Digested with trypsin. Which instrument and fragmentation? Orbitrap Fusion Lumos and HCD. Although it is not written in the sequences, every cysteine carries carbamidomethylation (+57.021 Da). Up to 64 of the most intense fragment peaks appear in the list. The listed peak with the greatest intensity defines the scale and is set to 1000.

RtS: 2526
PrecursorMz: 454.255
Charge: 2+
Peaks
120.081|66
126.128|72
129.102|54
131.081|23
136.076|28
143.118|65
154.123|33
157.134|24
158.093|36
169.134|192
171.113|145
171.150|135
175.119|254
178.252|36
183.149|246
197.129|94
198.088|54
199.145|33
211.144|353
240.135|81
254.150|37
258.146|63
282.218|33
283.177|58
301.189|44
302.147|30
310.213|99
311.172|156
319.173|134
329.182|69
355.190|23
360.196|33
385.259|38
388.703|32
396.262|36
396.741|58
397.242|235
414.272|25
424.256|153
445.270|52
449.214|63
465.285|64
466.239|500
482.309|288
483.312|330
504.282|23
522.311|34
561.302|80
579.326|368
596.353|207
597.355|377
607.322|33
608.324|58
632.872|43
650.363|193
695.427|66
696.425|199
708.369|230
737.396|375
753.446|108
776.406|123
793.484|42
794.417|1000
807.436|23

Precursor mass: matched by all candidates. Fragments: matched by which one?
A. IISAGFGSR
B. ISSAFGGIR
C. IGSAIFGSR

Answer: C
Looking at matched b and y ions, we get 4 for A, 2 for B and 10 for C.

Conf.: 0.99
Annotation: 794.417 y8, 466.239 y4, 737.396 y7, 579.326 y5, 175.119 y1, 650.363 y6, 311.172 b4-H2O, 424.256 b5-H2O, 171.113 b2, 319.173 y3, 776.406 y8-H2O, 240.135 b3-H2O, 329.182 b4, 120.081 immonium F, 143.118 a2, 258.146 b3, 449.214 y4-NH3, 301.189 a4, 158.093 y1-NH3, 360.196 y7-H2O²⁺, 388.703 y8-H2O²⁺, 302.147 y3-NH3
Likely also present: VVFGSIER (2+, m/z 453.76): 199.145 b2, 504.282 y4, 561.302 y5, 708.369 y6, 807.436 y7